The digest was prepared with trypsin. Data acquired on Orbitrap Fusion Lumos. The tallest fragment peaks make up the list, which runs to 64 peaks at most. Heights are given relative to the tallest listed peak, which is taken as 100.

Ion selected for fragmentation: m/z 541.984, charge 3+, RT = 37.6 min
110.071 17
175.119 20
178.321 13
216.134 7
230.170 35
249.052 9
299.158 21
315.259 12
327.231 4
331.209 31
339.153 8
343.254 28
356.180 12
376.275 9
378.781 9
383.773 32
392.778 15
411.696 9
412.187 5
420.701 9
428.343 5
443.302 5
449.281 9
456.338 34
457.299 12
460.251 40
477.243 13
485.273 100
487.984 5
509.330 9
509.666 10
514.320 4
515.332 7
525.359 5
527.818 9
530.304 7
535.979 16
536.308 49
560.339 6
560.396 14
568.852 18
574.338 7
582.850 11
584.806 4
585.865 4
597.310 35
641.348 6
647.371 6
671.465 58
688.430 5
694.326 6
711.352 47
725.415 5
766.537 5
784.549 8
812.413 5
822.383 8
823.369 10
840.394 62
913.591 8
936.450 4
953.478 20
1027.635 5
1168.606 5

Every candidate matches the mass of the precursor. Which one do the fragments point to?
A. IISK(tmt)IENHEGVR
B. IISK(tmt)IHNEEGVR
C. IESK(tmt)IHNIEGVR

IISK(tmt)IENHEGVR (A). Count of matched b and y ions: 21 for A, 13 for B and 6 for C.

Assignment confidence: 99%
Explained peaks: 175.119 -> y1 | 331.209 -> y3 | 460.251 -> y4 | 597.310 -> y5 | 299.158 -> y5^2 | 711.352 -> y6 | 356.180 -> y6^2 | 840.394 -> y7 | 420.701 -> y7^2 | 953.478 -> y8 | 477.243 -> y8^2 | 671.465 -> b4 | 784.549 -> b5 | 392.778 -> b5^2 | 913.591 -> b6 | 457.299 -> b6^2 | 1027.635 -> b7 | 514.320 -> b7^2 | 582.850 -> b8^2 | 647.371 -> b9^2 | 725.415 -> b11^2 | 694.326 -> y6-NH3 | 822.383 -> y7-H2O | 823.369 -> y7-NH3 | 411.696 -> y7-H2O^2 | 412.187 -> y7-NH3^2 | 936.450 -> y8-NH3 | 327.231 -> b4-H2O^2 | 766.537 -> b5-H2O | 383.773 -> b5-H2O^2 | 574.338 -> b8-NH3^2 | 535.979 -> p-H2O^3 | 536.308 -> p-NH3^3 | 110.071 -> imm(H) | 230.170 -> tag ion